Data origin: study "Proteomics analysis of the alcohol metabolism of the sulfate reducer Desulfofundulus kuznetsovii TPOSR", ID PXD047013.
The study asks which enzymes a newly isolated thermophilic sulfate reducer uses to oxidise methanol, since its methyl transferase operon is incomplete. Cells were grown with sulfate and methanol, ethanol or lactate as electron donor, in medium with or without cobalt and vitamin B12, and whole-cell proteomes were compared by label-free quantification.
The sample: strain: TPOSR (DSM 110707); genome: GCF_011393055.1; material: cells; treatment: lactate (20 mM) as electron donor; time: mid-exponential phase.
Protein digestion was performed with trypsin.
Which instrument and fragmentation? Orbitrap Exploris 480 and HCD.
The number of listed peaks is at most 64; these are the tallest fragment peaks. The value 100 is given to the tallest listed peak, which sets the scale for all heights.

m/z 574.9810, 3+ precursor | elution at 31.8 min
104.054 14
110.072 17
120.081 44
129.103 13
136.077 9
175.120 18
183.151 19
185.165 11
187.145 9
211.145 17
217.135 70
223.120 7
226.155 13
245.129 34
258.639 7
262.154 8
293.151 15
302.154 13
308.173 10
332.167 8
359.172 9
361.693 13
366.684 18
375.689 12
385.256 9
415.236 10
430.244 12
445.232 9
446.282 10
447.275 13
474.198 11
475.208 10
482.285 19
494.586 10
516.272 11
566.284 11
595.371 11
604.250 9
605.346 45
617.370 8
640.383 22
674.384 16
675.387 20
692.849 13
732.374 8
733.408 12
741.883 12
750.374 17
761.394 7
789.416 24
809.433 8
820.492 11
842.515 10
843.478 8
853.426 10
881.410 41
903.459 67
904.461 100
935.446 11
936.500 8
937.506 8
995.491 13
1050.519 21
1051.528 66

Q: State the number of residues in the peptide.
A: Its length is 16 residues.

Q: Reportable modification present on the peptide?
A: No, none.

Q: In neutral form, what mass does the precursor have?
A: Using (m/z − 1.00728) × 3, the mass is 1721.921 Da.

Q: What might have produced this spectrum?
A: HGLHASFMPKPIFGIA 99%

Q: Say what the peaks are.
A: 617.370 is y6 | 842.515 is y8 | 308.173 is b3 | 445.232 is b4 | 223.120 is b4++ | 516.272 is b5 | 258.639 is b5++ | 302.154 is b6++ | 750.374 is b7 | 375.689 is b7++ | 881.410 is b8 | 293.151 is b6-H2O++ | 366.684 is b7-H2O++ | 415.236 is int PIFG | 640.383 is int PKPIFG | 104.054 is imm(M) | 110.072 is imm(H) | 120.081 is imm(F)

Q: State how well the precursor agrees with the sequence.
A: Theoretical m/z 574.9765; mass error +7.9 ppm.